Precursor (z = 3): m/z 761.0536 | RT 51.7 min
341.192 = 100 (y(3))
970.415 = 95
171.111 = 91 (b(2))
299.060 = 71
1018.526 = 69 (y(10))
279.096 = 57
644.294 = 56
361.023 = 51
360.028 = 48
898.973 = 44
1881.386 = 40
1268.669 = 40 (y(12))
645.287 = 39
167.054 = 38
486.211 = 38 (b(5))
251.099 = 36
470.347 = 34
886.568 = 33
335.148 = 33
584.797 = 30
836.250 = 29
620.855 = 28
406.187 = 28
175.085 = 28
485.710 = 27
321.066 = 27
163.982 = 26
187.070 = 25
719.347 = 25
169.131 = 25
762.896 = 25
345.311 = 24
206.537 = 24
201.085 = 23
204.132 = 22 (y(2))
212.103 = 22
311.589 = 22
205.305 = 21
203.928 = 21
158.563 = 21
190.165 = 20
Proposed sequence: VAEGEAGGITQHIGAYTVSVHGK - very likely
Intensity explained: 23%
Bond coverage: 6 of 22
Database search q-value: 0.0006

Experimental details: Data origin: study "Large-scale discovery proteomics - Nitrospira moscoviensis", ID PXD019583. This sample is of Nitrospira moscoviensis origin. The sample: run type: fraction series; strain: M-1; genome: NZ_CP011801.1; material: cells; medium: NOB mineral salts medium with nitrite; setting: membrane bioreactor, steady state; extract: soluble protein fraction, high pH reversed-phase fractionated; fraction: high pH fraction 5. Cleavage enzyme: trypsin. The mass spectrometer used for acquisition was Q Exactive.